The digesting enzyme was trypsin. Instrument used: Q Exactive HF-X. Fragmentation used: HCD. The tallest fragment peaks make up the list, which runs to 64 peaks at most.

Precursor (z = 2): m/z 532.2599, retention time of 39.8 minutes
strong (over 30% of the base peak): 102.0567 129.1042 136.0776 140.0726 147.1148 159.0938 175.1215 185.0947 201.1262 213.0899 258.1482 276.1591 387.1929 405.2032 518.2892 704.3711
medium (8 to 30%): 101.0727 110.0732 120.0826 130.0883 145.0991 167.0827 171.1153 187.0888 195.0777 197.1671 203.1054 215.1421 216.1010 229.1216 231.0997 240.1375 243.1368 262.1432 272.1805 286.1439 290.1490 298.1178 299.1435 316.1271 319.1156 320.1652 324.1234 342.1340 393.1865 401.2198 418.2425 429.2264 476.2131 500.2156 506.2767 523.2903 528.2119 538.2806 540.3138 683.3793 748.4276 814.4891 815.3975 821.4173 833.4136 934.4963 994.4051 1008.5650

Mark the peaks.
  102.0567 a1+
  129.1042 y1-H2O+
  130.0883 y1-NH3+
  147.1148 y1+
  159.0938 imm W
  203.1054 a2+
  213.0899 b2-H2O+
  215.1421 int. LE-CO
  231.0997 b2+
  243.1368 int. LE
  258.1482 y2-H2O+
  276.1591 y2+
  342.1340 b3-H2O+
  387.1929 y3-H2O+
  405.2032 y3+
  518.2892 y4+
  528.2119 b4-H2O+
  704.3711 y5+
  815.3975 y6-H2O+
  833.4136 y6+

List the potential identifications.
ETEWLEEK
Probability: 99%

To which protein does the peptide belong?
Energy-coupling factor transporter ATP-binding protein EcfA2 (RAK27_12345, A0AAW9JVX3, Carnobacterium maltaromaticum), residues 236 to 243.